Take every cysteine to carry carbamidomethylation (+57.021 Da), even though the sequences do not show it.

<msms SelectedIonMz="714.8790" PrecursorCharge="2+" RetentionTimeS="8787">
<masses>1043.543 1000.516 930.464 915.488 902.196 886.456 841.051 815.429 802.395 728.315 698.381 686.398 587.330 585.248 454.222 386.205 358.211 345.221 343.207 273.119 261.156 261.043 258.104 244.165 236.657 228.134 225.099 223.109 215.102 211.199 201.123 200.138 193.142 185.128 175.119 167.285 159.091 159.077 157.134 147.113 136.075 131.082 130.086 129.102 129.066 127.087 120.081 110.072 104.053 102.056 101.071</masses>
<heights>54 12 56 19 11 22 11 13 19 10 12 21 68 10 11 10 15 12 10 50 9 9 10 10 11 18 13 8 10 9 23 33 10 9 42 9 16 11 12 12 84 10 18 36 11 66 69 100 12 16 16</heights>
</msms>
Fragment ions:
  175.119 y1 +R
  343.207 y3 +PA
  587.330 y5 +PF
  686.398 y6 +V
  815.429 y7 +E
  930.464 y8 +D
  1043.543 y9 +L
  159.077 b2 +SA
  273.119 b3 +N
  386.205 b4 +I
  131.082 a2
  102.056 immonium E
  120.081 immonium F
Best candidate: SANILDEVPFPAR
Certainty: 99%
Formula: C64H101N17O20 | Error: +1.8 ppm | Explained intensity: 37% | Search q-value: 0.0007 | Source protein: Membrane protein MLC1 (MLC1, Q15049) | Neutral mass: 1427.743 Da

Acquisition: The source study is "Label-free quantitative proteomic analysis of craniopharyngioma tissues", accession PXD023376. Organism of origin: Homo sapiens. Conditions of this sample: material: tumor tissue; clinical group: adamantinomatous craniopharyngioma. Digestion: trypsin. Acquisition: HCD on Q Exactive Plus.